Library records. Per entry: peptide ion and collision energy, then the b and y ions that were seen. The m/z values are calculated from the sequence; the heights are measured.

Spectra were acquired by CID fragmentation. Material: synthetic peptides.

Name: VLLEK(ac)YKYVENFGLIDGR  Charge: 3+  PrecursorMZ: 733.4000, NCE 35
mass=213.160;height=1 b2
mass=232.140;height=11 y2
mass=326.244;height=2 b3
mass=347.167;height=18 y3
mass=389.216;height=2 y7++
mass=446.238;height=3 y8++
mass=455.286;height=3 b4
mass=458.779;height=2 b7++
mass=460.251;height=46 y4
mass=510.759;height=3 y9++
mass=540.310;height=5 b8++
mass=560.293;height=4 y10++
mass=573.336;height=19 y5
mass=589.845;height=7 b9++
mass=625.392;height=8 b5
mass=630.357;height=100 y6
mass=641.825;height=3 y11++
mass=654.366;height=18 b10++
mass=705.872;height=7 y12++
mass=711.387;height=16 b11++
mass=777.425;height=22 y7
mass=784.922;height=82 b12++
mass=787.404;height=15 y13++
mass=788.455;height=13 b6
mass=813.432;height=33 b13++
mass=869.974;height=49 b14++
mass=872.457;height=11 y14++
mass=891.468;height=17 y8
mass=916.550;height=6 b7
mass=926.516;height=22 b15++
mass=936.978;height=9 y15++
mass=984.030;height=11 b16++
mass=993.520;height=42 y16++
mass=1020.511;height=19 y9
mass=1050.062;height=1 y17++
mass=1079.614;height=14 b8
mass=1119.579;height=3 y10
mass=1178.682;height=11 b9
mass=1282.643;height=2 y11
mass=1307.725;height=5 b10
mass=1421.767;height=1 b11

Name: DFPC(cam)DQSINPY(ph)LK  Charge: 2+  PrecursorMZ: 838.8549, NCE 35
mass=457.723;height=1 y7++
mass=503.227;height=2 y3
mass=520.186;height=2 b4
mass=600.279;height=29 y4
mass=707.807;height=100 y11++
mass=714.322;height=14 y5
mass=763.272;height=4 b6
mass=781.341;height=6 y12++
mass=827.406;height=5 y6
mass=914.438;height=5 y7
mass=963.388;height=5 b8
mass=1042.497;height=2 y8
mass=1077.431;height=14 b9
mass=1157.524;height=2 y9
mass=1317.554;height=1 y10
mass=1414.607;height=2 y11
mass=1417.513;height=1 b11
mass=1530.597;height=3 b12

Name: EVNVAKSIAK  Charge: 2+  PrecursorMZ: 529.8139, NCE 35
mass=218.150;height=14 y2
mass=229.118;height=7 b2
mass=321.184;height=1 b6++
mass=331.234;height=6 y3
mass=343.161;height=24 b3
mass=358.737;height=4 y7++
mass=364.701;height=2 b7++
mass=415.758;height=90 y8++
mass=418.266;height=33 y4
mass=421.243;height=10 b8++
mass=442.230;height=13 b4
mass=456.761;height=6 b9++
mass=465.293;height=50 y9++
mass=513.267;height=13 b5
mass=546.361;height=25 y5
mass=617.398;height=100 y6
mass=716.466;height=24 y7
mass=728.394;height=2 b7
mass=830.509;height=55 y8
mass=841.478;height=5 b8
mass=912.515;height=15 b9

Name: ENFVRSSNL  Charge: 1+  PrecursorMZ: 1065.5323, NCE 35
mass=391.161;height=6 b3
mass=490.230;height=4 b4
mass=576.310;height=7 y5
mass=646.331;height=29 b5
mass=675.378;height=5 y6
mass=733.363;height=4 b6
mass=820.395;height=7 b7
mass=822.447;height=10 y7
mass=934.438;height=53 b8
mass=936.490;height=100 y8

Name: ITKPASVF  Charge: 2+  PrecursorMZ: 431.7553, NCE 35
mass=166.086;height=53 y1
mass=215.139;height=27 b2
mass=265.155;height=7 y2
mass=343.234;height=4 b3
mass=349.216;height=16 b7++
mass=423.224;height=54 y4
mass=511.324;height=3 b5
mass=520.277;height=18 y5
mass=598.356;height=12 b6
mass=648.372;height=81 y6
mass=697.424;height=100 b7
mass=749.419;height=34 y7

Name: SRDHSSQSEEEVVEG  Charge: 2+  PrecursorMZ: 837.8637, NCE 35
mass=304.150;height=2 y3
mass=399.678;height=5 b7++
mass=496.226;height=4 b4
mass=572.237;height=3 b10++
mass=583.258;height=4 b5
mass=636.758;height=35 b11++
mass=661.304;height=2 y6
mass=670.290;height=2 b6
mass=686.292;height=89 b12++
mass=735.826;height=100 b13++
mass=794.348;height=3 y14++
mass=798.349;height=5 b7
mass=800.348;height=75 b14++
mass=885.381;height=1 b8
mass=1014.424;height=7 b9
mass=1143.466;height=3 b10
mass=1272.509;height=8 b11
mass=1371.577;height=12 b12
mass=1470.646;height=1 b13

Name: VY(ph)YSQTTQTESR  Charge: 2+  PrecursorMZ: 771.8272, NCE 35
mass=262.151;height=25 y2
mass=343.105;height=17 b2
mass=361.177;height=8 y6++
mass=391.194;height=23 y3
mass=475.731;height=10 y8++
mass=492.241;height=69 y4
mass=506.169;height=54 b3
mass=519.247;height=6 y9++
mass=593.201;height=20 b4
mass=600.778;height=10 y10++
mass=620.300;height=44 y5
mass=721.259;height=100 b5
mass=722.293;height=72 y11++
mass=822.395;height=82 y7
mass=923.355;height=8 b7
mass=950.454;height=31 y8
mass=1037.486;height=73 y9
mass=1051.413;height=33 b8
mass=1152.461;height=9 b9
mass=1200.549;height=18 y10
mass=1281.504;height=22 b10
mass=1368.536;height=3 b11

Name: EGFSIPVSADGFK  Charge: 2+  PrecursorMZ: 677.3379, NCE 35
mass=334.140;height=1 b3
mass=534.256;height=12 b5
mass=584.306;height=1 y11++
mass=624.299;height=4 y6
mass=820.420;height=100 y8
mass=933.504;height=4 y9
mass=1020.536;height=6 y10